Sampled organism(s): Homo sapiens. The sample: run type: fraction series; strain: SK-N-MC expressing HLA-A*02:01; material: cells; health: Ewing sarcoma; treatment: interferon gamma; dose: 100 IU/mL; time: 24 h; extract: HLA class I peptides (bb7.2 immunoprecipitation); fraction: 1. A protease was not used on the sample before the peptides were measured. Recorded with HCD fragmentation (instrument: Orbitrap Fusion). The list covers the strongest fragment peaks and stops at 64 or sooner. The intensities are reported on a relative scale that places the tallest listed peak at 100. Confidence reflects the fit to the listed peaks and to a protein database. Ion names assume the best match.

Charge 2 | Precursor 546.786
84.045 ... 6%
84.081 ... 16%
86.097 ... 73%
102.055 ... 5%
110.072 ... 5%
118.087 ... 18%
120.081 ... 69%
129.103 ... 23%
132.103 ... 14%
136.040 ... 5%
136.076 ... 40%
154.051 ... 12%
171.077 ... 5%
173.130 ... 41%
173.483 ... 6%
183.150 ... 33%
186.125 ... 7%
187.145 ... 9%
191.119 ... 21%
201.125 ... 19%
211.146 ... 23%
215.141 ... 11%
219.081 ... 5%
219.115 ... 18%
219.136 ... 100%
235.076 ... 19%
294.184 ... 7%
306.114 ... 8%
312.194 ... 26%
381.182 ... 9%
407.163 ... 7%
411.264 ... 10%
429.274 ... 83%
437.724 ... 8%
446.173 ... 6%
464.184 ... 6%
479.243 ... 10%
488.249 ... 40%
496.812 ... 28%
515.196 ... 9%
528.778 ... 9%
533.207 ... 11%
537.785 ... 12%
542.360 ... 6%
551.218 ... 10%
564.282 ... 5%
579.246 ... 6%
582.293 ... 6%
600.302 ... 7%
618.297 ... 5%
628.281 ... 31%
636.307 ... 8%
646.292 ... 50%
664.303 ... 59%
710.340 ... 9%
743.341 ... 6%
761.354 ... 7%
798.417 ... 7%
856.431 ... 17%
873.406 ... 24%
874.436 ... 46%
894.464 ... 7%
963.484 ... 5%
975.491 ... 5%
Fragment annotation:
ion	m/z
y(1)	118.087
y(2)	219.136
y(4)	429.274
y(5)	542.360
b(2)	235.076
b(3)	306.114
b(4)	407.163
b(5)	464.184
b(6)	551.218
b(7)	664.303
b(8)	761.354
b(9)	874.436
b(10)	975.491
y(2)-H2O	201.125
y(4)-H2O	411.264
b(2)-CH4SO	171.077
b(5)-H2O	446.173
b(6)-H2O	533.207
b(7)-CH4SO	600.302
b(7)-H2O	646.292
b(8)-H2O	743.341
b(9)-H2O	856.431
a(7)	636.307
precursor-H2O++	537.785
int(IP-CO)	183.150
int(IT-CO)	187.145
int(IP)	211.146
int(IT)	215.141
int(M[Oxidation]A)	219.081
int(PIT-H2O)	294.184
int(PIT)	312.194
imm L/I	86.097
Putative peptide: SM[Oxidation]ATGSIPITV
How sure: 99%
Calculated monoisotopic mass: 1091.5533 Da
Intensity explained: 58%
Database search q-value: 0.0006
Protein match: DNA replication licensing factor MCM2 (MCM2, P49736)
Organism: Homo sapiens
Order not shown by the fragments: S1-M2